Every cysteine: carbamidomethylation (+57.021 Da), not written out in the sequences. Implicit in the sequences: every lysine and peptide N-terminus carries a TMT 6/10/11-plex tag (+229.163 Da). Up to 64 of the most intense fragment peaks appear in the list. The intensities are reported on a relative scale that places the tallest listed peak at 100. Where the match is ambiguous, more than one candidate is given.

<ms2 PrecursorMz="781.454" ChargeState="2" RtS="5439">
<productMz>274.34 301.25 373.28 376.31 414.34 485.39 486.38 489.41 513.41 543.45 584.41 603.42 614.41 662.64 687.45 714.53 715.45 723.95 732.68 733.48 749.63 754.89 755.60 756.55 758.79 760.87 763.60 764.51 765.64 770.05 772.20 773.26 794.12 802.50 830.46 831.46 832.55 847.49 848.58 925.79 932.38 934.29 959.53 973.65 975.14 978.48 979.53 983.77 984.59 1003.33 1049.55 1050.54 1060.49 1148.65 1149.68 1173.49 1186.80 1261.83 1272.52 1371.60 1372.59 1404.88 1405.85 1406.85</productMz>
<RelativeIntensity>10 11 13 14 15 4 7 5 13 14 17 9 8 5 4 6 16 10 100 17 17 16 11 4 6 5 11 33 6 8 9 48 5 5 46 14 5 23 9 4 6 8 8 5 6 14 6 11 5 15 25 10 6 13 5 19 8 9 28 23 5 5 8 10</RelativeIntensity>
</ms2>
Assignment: ALVAMN[+0.9840]ENLK (confidence 0.99)
Mods: deamidation on N6; Theoretical neutral mass: 1560.8951 Da; Matched intensity: 51%; Backbone bonds with an ion: 9 of 9; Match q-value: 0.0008; From protein: Coiled-coil domain-containing protein 93 (CCDC93, Q567U6); Organism: Homo sapiens; Residues the ladder does not order: none
Peaks accounted for: 732.68: y4, 830.46: b6, 1049.55: y7, 847.49: y5, 584.41: b4, 733.48: y4 isotope, 715.45: b5, 414.34: b2, 376.31: y1, 831.46: b6 isotope, 978.48: y6, 1148.65: y8, 513.41: b3, 301.25: b1, 1050.54: y7 isotope, 1261.83: y9, 603.42: y3, 848.58: y5 isotope, 959.53: b7, 1186.80: b9, 979.53: y6 isotope, 714.53: y4-H2O, 489.41: y2, 1149.68: y8 isotope, 802.50: a6, 485.39: a3, 687.45: a5

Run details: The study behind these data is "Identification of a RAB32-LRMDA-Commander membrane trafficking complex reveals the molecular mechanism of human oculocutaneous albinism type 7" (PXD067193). Biological source: Homo sapiens. Proteolytic enzyme: trypsin. Precursors were fragmented using CID. Fragment tolerance: 0.5 m/z.